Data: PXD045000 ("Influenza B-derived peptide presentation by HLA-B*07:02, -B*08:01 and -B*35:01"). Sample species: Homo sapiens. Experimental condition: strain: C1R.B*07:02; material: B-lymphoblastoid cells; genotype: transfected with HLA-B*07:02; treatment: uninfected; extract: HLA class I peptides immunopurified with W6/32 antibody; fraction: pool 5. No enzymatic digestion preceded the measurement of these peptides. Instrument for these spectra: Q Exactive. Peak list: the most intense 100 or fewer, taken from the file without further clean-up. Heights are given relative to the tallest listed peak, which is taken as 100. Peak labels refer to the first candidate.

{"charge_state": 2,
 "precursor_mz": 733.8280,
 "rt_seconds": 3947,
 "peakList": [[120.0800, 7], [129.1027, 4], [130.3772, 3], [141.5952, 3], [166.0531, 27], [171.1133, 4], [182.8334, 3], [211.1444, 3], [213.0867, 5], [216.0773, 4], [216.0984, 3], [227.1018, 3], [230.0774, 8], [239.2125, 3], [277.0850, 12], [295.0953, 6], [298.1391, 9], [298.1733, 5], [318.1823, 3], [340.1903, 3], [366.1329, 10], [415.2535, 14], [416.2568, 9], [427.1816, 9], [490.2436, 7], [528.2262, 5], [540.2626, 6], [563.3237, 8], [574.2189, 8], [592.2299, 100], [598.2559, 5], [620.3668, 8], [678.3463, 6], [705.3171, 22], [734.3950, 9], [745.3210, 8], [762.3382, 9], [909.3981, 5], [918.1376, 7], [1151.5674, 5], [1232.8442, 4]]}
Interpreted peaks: 166.0531 -> y1, 295.0953 -> y2, 366.1329 -> y3, 592.2299 -> y5, 705.3171 -> y6, 909.3981 -> y8, 230.0774 -> b2, 762.3382 -> b7, 277.0850 -> y2-H2O, 528.2262 -> y5-CH4SO, 574.2189 -> y5-H2O, 598.2559 -> b6-NH3, 745.3210 -> b7-NH3, 171.1133 -> int. LG, 211.1444 -> int. LP, 216.0984 -> int. SQ, 227.1018 -> int. PE, 298.1391 -> int. PEA, 318.1823 -> int. LGF, 427.1816 -> int. PEAE, 120.0800 -> immonium F
Potential peptides:
  NDSQLGFLPEAEM(ox): 0.99
Formula: C62H95N15O24S; Calculated monoisotopic mass: 1465.6395 Da; Precursor mass error: +1.3 ppm; Bond coverage: 7 of 12; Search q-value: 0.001; Species: Homo sapiens; Neutral mass: 1465.641 Da